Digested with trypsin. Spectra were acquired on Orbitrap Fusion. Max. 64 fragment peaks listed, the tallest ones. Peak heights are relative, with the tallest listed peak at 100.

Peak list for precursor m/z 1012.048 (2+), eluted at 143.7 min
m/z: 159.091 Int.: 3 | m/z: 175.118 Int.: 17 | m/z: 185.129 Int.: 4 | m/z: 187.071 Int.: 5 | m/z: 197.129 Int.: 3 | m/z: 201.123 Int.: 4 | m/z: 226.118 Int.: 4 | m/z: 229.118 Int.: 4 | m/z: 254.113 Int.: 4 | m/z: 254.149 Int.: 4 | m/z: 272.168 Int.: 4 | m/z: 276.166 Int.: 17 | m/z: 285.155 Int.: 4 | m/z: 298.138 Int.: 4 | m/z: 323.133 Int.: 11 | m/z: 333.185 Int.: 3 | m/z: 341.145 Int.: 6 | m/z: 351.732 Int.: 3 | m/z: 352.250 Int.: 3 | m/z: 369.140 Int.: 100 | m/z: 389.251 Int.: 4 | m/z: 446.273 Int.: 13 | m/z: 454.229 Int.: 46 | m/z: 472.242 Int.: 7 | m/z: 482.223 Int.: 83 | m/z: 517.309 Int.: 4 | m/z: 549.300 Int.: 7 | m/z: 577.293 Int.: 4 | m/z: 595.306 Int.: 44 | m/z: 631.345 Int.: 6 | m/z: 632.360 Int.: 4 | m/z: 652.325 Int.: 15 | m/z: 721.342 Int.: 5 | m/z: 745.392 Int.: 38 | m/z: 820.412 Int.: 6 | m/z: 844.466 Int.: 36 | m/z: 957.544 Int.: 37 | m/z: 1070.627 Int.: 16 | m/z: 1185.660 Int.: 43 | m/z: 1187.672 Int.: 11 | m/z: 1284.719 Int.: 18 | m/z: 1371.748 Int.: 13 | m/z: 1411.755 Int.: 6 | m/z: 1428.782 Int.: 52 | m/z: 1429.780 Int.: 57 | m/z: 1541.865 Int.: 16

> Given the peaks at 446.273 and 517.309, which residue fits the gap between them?
The two peaks differ by 71.036; this matches alanine (A), residue mass 71.037.

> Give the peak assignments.
- 175.12: y1
- 187.07: internal AD
- 201.12: internal DL-CO
- 226.12: a3
- 229.12: internal DL
- 254.11: b3
- 276.17: y2
- 341.15: a4
- 369.14: b4
- 389.25: y3
- 446.27: y4
- 454.23: a5
- 482.22: b5
- 517.31: y5
- 577.29: b6-H2O
- 595.31: b6
- 631.35: y6
- 652.33: b7
- 721.34: b8-H2O
- 745.39: y7
- 820.41: b9-H2O
- 844.47: y8
- 957.54: y9
- 1070.63: y10
- 1185.66: y11
- 1284.72: y12
- 1371.75: y13
- 1411.76: y14-NH3
- 1428.78: y14
- 1429.78: y14 isotope
- 1541.87: y15

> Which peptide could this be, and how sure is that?
1. [Gln->pyro-Glu]-QAADLLGSVDILVNNAGITR	99%

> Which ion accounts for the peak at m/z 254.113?
The peak at m/z 254.113 comes from b3, that is, the first 3 residues (QAA), charge 1+.

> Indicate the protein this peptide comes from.
3-oxoacyl-[acyl-carrier-protein] reductase (fabG, Q5LR56, Ruegeria pomeroyi), residues 73 to 92.

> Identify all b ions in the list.
b3, b4, b5, b6 and b7.